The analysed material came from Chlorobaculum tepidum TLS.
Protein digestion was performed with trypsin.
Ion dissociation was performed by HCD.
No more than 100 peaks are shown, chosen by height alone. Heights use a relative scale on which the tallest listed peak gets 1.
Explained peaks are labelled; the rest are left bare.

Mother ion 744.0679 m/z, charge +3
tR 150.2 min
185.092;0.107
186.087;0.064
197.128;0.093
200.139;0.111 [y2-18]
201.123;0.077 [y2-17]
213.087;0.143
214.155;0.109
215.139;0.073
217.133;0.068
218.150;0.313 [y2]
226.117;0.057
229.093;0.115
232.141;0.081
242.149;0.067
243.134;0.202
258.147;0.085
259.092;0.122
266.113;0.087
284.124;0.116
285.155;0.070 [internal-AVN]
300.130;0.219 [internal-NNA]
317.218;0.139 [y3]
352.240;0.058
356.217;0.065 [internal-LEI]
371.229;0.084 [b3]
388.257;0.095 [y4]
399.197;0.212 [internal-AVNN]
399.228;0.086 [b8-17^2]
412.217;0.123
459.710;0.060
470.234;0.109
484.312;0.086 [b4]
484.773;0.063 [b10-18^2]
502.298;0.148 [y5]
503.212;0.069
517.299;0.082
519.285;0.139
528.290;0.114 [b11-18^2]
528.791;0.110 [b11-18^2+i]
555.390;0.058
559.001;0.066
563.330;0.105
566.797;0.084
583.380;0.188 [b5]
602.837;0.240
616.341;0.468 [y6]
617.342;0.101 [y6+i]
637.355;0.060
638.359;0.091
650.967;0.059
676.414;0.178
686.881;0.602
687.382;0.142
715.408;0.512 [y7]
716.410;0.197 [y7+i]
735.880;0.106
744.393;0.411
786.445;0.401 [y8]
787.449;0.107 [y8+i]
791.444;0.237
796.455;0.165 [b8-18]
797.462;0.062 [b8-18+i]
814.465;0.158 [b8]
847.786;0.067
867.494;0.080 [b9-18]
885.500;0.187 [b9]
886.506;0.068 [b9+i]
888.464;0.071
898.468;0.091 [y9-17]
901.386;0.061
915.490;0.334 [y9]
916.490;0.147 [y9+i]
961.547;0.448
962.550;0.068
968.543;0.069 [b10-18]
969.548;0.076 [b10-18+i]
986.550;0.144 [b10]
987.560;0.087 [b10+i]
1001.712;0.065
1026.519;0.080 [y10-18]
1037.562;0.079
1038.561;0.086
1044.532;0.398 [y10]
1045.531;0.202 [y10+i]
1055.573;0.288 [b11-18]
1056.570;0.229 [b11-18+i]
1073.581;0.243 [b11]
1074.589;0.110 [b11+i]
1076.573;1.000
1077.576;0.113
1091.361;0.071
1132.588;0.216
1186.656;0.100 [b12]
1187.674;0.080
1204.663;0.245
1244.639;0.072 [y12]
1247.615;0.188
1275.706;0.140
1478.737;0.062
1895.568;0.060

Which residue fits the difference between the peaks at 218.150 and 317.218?
Gap of 99.068 observed, consistent with residue mass 99.068 for valine (V).

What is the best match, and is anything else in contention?
1) KLEIVGSSATSIEEAVNNAVAK 99%
Further peaks fit a co-eluting peptide: QIDPFEEILEQK/2 at m/z 744.88, with b2 at 242.15 | y4 at 517.30 | y7 at 888.46 | y9 at 1132.59 | y10 at 1247.62